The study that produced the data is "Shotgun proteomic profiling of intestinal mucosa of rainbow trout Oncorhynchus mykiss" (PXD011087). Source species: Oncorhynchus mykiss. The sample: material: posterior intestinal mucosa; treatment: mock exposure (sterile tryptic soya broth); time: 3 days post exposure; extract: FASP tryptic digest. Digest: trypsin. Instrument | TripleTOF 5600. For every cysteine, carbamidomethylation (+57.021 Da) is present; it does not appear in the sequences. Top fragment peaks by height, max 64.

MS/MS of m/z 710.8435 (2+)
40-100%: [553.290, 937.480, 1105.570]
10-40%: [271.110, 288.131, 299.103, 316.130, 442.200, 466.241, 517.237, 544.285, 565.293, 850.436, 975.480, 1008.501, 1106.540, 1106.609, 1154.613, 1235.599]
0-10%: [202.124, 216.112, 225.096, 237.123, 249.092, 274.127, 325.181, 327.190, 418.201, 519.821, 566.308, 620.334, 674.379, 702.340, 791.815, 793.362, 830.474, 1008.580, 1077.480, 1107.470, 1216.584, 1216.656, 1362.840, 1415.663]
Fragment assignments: y3 +QYR = 466.241, y7 = 850.436, y8 +S = 937.480, y9 +A = 1008.501, y10 +P = 1105.570, y10 2+ = 553.290, b2 +WE = 316.130, y10-H2O 2+ = 544.285, y11-H2O = 1216.584, a2 = 288.131, precursor-NH3 2+ = 702.340
Peptide candidates:
#1 WEPASGEVVQYR (prob. 90%)
Mods: none | Elemental formula: C64H93N17O20 | Theoretical neutral mass: 1419.6783 Da | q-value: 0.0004